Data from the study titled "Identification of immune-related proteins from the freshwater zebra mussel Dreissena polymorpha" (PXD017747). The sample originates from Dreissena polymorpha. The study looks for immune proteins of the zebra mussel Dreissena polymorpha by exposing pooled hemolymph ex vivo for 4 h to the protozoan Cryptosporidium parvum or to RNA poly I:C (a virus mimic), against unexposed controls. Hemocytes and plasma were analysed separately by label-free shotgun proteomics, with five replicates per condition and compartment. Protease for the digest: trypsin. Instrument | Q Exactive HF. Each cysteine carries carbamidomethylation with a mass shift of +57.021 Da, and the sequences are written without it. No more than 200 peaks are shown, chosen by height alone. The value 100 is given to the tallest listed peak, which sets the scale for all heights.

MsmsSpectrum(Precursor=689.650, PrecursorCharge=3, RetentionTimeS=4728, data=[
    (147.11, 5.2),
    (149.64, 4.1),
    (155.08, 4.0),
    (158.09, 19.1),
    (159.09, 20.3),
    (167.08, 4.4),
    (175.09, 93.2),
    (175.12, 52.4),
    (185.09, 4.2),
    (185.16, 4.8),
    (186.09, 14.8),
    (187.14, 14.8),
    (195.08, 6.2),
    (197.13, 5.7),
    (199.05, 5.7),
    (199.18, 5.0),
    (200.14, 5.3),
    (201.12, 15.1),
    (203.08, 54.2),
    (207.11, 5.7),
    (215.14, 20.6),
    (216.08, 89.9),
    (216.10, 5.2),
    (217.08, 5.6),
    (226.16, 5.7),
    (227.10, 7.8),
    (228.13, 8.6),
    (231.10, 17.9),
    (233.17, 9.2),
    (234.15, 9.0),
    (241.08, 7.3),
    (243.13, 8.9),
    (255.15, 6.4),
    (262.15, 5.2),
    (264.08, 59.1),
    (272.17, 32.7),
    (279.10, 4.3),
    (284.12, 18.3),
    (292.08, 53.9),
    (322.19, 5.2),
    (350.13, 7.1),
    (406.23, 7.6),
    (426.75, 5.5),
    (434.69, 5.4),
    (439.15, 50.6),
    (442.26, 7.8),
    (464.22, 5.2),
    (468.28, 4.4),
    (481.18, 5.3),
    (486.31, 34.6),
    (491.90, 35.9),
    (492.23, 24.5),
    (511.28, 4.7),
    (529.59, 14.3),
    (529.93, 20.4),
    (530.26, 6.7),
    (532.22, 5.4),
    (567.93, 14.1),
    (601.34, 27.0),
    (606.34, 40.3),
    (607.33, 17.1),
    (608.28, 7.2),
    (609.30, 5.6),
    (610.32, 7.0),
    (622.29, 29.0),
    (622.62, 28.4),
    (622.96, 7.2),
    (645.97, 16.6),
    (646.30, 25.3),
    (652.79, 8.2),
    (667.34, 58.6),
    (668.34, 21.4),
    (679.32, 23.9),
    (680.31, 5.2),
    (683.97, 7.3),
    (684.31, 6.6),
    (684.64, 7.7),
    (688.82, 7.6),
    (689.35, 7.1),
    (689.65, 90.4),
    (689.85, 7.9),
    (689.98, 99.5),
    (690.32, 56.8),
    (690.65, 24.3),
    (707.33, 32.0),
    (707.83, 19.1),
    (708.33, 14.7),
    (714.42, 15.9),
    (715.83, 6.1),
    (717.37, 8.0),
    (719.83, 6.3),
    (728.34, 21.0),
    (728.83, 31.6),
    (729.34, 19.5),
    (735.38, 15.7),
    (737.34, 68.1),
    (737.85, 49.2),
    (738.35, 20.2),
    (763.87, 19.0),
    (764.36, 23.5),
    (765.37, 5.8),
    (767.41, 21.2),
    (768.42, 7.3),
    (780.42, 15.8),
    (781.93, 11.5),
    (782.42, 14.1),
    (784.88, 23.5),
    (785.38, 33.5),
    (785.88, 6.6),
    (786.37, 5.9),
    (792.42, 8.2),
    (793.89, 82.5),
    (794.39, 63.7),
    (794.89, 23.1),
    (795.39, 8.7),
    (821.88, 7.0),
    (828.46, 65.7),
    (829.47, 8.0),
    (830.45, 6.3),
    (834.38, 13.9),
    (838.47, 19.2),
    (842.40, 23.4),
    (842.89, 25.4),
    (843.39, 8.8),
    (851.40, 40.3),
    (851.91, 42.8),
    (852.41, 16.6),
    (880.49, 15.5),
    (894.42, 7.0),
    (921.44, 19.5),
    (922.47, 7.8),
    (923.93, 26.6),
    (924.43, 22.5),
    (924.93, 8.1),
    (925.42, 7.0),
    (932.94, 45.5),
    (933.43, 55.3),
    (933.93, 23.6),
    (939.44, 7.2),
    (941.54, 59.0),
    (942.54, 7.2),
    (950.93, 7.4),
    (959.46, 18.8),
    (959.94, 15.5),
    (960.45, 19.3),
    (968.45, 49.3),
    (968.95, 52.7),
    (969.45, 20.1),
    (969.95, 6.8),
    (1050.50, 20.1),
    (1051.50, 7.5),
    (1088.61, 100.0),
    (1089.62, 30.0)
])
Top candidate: MAYDLPYQAQLEGVQFR + a calcium ion in place of two protons (+37.947 Da) (site open)
Conf.: 0.40
Explained peaks:
y1: 175.12
y2: 322.19
y5: 606.34
y12^2: 737.34
y13^2: 793.89
y14^2: 851.40
y14^3: 567.93
y15^2: 932.94
y15^3: 622.29
y16^2: 968.45
y16^3: 645.97
b2: 203.08
b4: 481.18
y1-NH3: 158.09
y11-NH3^2: 680.31
y12-H2O^2: 728.34
y12-NH3^2: 728.83
y13-H2O^2: 784.88
y13-NH3^2: 785.38
y14-H2O^2: 842.40
y14-NH3^2: 842.89
y15-H2O^2: 923.93
y16-NH3^2: 959.94
a2: 175.09
p-NH3^3: 683.97
p^3: 689.65
int AYD: 350.13
y5 isotope: 607.33
y15^3 isotope: 622.62
y15^3 2nd isotope: 622.96
y16^3 isotope: 646.30
p^3 isotope: 689.98
p^3 2nd isotope: 690.32
p^3 3rd isotope: 690.65
y12-NH3^2 isotope: 729.34
y12^2 isotope: 737.85
y12^2 2nd isotope: 738.35
y13-NH3^2 isotope: 785.88
y13^2 isotope: 794.39
y13^2 2nd isotope: 794.89
y13^2 3rd isotope: 795.39
y14-NH3^2 isotope: 843.39
y14^2 isotope: 851.91
y14^2 2nd isotope: 852.41
y15-H2O^2 isotope: 924.43
y15-H2O^2 2nd isotope: 924.93
y16-NH3^2 isotope: 960.45
y16^2 isotope: 968.95
y16^2 2nd isotope: 969.45